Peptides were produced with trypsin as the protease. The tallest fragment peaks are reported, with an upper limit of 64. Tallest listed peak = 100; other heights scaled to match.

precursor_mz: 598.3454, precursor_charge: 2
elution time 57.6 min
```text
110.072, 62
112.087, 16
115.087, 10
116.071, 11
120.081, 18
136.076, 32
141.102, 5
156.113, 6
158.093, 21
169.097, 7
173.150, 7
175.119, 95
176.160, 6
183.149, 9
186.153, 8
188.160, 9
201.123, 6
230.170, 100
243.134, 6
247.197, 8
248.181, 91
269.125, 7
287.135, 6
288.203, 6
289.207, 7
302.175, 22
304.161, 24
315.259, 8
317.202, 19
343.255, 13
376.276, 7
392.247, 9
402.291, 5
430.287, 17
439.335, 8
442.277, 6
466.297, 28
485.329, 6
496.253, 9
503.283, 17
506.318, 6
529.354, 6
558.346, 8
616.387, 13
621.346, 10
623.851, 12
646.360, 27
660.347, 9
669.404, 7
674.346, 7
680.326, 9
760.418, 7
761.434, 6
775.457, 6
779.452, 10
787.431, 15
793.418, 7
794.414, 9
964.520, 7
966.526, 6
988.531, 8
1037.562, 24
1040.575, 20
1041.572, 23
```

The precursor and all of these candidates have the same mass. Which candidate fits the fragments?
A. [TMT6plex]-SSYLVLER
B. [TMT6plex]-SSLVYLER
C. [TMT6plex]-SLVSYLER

C
For the b and y ions, the match counts are 4 for A, 5 for B and 7 for C.

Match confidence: 0.99
Fragment assignments:
* 112.087 = immonium R-NH3
* 136.076 = immonium Y
* 158.093 = y_1-NH3
* 175.119 = y_1
* 230.170 = whole tag
* 287.135 = y_2-NH3
* 289.207 = a_1
* 304.161 = y_2
* 317.202 = b_1
* 402.291 = a_2
* 430.287 = b_2
* 529.354 = b_3
* 616.387 = b_4
* 761.434 = b_5-H2O
* 779.452 = b_5